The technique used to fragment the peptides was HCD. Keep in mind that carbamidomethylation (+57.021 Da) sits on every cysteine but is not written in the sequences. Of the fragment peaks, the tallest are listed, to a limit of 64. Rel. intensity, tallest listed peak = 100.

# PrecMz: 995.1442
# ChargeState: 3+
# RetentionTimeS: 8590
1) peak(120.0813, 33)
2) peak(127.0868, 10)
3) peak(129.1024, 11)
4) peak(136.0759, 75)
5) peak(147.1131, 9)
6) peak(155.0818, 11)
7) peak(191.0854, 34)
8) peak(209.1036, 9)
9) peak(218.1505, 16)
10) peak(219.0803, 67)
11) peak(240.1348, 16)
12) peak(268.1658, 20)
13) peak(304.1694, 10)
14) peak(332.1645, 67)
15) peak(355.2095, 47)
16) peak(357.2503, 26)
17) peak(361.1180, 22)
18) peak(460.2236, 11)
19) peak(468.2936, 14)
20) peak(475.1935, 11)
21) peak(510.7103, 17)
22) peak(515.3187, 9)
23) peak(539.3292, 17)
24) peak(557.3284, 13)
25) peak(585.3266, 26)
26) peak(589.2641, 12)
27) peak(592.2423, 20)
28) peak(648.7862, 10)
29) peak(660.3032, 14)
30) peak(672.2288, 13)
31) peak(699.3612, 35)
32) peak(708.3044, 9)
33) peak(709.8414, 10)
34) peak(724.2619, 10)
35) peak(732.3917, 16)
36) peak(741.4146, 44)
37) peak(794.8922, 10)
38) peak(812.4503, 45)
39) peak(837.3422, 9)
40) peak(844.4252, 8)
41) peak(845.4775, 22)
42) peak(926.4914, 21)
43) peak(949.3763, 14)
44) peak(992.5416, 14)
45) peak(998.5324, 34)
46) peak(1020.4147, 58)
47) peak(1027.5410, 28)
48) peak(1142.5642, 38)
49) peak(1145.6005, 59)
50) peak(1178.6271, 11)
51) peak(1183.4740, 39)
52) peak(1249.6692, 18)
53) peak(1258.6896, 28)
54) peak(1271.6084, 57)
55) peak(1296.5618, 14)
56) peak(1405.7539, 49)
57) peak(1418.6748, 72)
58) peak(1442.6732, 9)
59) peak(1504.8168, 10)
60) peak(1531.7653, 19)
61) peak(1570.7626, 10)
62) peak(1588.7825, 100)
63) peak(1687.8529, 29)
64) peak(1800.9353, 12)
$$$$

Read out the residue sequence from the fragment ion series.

The neutral mass is 2982.411 Da for the 3+ precursor at m/z 995.1442.

We read the y series from the C-terminus, starting from water plus a proton (19.018):
y1 147.1131: +128.0953 = K
y2 218.1505: +71.0374 = A
y3 355.2095: +137.0590 = H
y4 468.2936: +113.0841 = L/I
y5 539.3292: +71.0356 = A
y6 699.3612: +160.0320 = C(+57.02)
y7 812.4503: +113.0891 = L/I
y8 926.4914: +114.0411 = N
y9 1027.5410: +101.0496 = T
y10 1142.5642: +115.0232 = D
y11 1271.6084: +129.0442 = E
y12 1418.6748: +147.0664 = F
y13 1531.7653: +113.0905 = L/I
y14 1588.7825: +57.0172 = G
y15 1687.8529: +99.0704 = V
y16 1800.9353: +113.0824 = L/I
Gap from the last y ion to MH+: 1182.48 = an unresolved gap

b ladder from the N-terminus, baseline proton = 1.007:
b2 219.0803: +218.0730 = a gap, perhaps A + M(+15.99), or M + S
b3 332.1645: +113.0842 = L/I
b4 460.2236: +128.0591 = Q
b5 589.2641: +129.0405 = E
b6 660.3032: +71.0391 = A
b8 949.3763: +289.0731 = a gap, perhaps C(+57.02) + E
b9 1020.4147: +71.0384 = A
b10 1183.4740: +163.0593 = Y
b11 1296.5618: +113.0878 = L/I

The steps fix <218.0730>LQEA<289.0731>AYLVGLFEDTNLCALHAK, where a mass stands for residues that they leave open. L is written for L/I.

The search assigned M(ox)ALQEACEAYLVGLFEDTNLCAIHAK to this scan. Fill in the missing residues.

218.0730: M(ox)A, 218.073 by calculation
289.0731: C(cam)E, 289.073 by calculation
The whole peptide comes to 2982.393 Da, against 2982.411 measured.

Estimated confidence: 0.99
What each peak is: y1+ (147.1131); y2+ (218.1505); y3+ (355.2095); y4+ (468.2936); y5+ (539.3292); y6+ (699.3612); y7+ (812.4503); y8+ (926.4914); y9+ (1027.5410); y10+ (1142.5642); y11+ (1271.6084); y12+ (1418.6748); y12++ (709.8414); y13+ (1531.7653); y14+ (1588.7825); y14++ (794.8922); y15+ (1687.8529); y15++ (844.4252); y16+ (1800.9353); b2+ (219.0803); b3+ (332.1645); b4+ (460.2236); b5+ (589.2641); b6+ (660.3032); b8+ (949.3763); b9+ (1020.4147); b10+ (1183.4740); b11+ (1296.5618); y1-H2O+ (129.1024); y14-H2O+ (1570.7626); b2-CH4SO+ (155.0818); b3-CH4SO+ (268.1658); a2+ (191.0854); a3+ (304.1694); int HA (209.1036); int EAC (361.1180); Imm-F (120.0813); Imm-Y (136.0759)